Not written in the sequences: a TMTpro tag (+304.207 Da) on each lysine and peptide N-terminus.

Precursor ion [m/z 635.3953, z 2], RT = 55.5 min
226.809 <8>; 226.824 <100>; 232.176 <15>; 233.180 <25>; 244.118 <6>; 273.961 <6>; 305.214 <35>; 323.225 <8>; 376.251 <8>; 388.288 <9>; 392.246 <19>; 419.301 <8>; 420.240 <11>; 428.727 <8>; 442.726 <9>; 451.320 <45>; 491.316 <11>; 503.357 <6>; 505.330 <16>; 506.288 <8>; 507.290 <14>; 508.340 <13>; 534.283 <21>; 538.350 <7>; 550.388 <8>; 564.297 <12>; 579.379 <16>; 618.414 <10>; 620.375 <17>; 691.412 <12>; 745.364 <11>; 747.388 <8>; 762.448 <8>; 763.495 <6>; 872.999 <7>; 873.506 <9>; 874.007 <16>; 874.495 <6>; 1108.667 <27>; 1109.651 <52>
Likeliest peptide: AMLAAGK
Posterior probability: 0.99
Elemental formula: C44[13C]14H102N10[15N]4O14S
Mass error: -0.9 ppm
Share of listed intensity explained: 29%
Backbone bonds with an ion: 6 of 6
Species: Bdellovibrio bacteriovorus
Observed mass: 1268.776 Da
Peak annotations: cleaved tag (305.21), b1+ (376.25), y1+ (451.32), y2-NH3+ (491.32), b2+ (507.29), y2+ (508.34), y3+ (579.38), b3+ (620.38), b4+ (691.41), b5+ (762.45), y5+ (763.50)

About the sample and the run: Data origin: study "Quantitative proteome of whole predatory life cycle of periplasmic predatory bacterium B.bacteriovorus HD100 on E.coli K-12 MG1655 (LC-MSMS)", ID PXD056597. Taxonomy: Bdellovibrio bacteriovorus HD100. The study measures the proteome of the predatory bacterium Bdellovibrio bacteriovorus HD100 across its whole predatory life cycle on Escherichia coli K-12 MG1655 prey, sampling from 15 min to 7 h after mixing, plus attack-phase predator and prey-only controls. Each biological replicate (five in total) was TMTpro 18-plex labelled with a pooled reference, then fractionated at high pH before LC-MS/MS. enzyme=trypsin. Note that the instrument was Orbitrap Fusion Lumos.